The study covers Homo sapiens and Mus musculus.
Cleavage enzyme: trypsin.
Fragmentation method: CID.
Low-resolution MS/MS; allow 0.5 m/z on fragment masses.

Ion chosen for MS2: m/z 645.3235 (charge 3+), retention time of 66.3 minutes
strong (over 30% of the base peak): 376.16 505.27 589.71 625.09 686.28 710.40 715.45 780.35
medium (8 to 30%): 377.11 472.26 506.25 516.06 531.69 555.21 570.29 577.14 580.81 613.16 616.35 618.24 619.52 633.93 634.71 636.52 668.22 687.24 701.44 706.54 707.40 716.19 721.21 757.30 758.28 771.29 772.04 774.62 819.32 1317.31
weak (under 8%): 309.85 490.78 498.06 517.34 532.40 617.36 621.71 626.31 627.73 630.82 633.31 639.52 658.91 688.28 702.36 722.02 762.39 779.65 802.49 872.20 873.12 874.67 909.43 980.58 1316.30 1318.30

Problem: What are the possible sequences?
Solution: TSPTEGLADNTNDLEK(tmt)
Match probability: 99%
Alternatives: -

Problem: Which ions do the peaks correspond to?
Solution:
625.09,y9^2+
715.45,b14^2+
505.27,y2
376.16,y1
589.71,y8^2+
686.28,b7
555.21,b6-H2O
506.25,y2 isotope
757.30,b8
687.24,b7 isotope
516.06,b5
706.54,b14-H2O^2+
758.28,b8 isotope
774.62,y12^2+
377.11,y1 isotope
618.24,y3
668.22,b7-H2O
531.69,y7^2+
309.85,y3^2+
658.91,b13^2+
872.20,b9

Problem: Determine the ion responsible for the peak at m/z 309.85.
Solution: What appears at m/z 309.85 is y3^2+, namely the last 3 residues (LEK), charge 2+.

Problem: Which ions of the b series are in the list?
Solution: b5, b7, b8, b9, b13 and b14.